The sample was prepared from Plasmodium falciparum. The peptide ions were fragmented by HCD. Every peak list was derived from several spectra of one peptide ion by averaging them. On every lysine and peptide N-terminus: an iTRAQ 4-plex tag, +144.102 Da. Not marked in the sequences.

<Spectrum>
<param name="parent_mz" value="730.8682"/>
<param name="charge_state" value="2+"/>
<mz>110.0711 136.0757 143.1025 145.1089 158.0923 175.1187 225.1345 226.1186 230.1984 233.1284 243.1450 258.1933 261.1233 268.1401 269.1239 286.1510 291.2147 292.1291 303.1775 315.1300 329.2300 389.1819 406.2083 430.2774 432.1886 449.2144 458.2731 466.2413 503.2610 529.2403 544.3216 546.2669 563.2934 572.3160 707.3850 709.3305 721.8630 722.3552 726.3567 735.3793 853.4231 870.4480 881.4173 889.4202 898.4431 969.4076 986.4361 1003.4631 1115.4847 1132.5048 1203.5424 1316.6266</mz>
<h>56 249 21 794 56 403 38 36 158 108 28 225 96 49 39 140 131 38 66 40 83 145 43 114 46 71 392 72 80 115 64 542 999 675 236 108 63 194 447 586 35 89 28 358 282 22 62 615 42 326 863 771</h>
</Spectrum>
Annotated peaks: 136.0757 -> Y immonium | 145.1089 -> tag ion | 158.0923 -> y(1)-NH3 | 175.1187 -> y(1) | 230.1984 -> a(1) | 233.1284 -> internal-YP-CO | 258.1933 -> b(1) | 261.1233 -> internal-YP | 286.1510 -> y(2)-NH3 | 292.1291 -> internal-YQ | 303.1775 -> y(2) | 315.1300 -> internal-AEN | 329.2300 -> b(2) | 389.1819 -> internal-PYQ | 430.2774 -> a(3) | 449.2144 -> y(3)-NH3 | 458.2731 -> b(3) | 466.2413 -> y(3) | 544.3216 -> a(4) | 546.2669 -> y(4)-NH3 | 563.2934 -> y(4) | 572.3160 -> b(4) | 707.3850 -> a(5) | 709.3305 -> y(5)-NH3 | 721.8630 -> precursor-H2O++ | 722.3552 -> precursor-NH3++ | 726.3567 -> y(5) | 735.3793 -> b(5) | 870.4480 -> a(6) | 881.4173 -> b(6)-NH3 | 889.4202 -> y(6) | 898.4431 -> b(6) | 986.4361 -> y(7)-NH3 | 1003.4631 -> y(7) | 1115.4847 -> y(8)-NH3 | 1132.5048 -> y(8) | 1203.5424 -> y(9)
Candidate peptides:
  LAENYYPYQR: confident, 99%
Monoisotopic mass: 1459.7218 Da
Backbone bonds with an ion: 9 of 9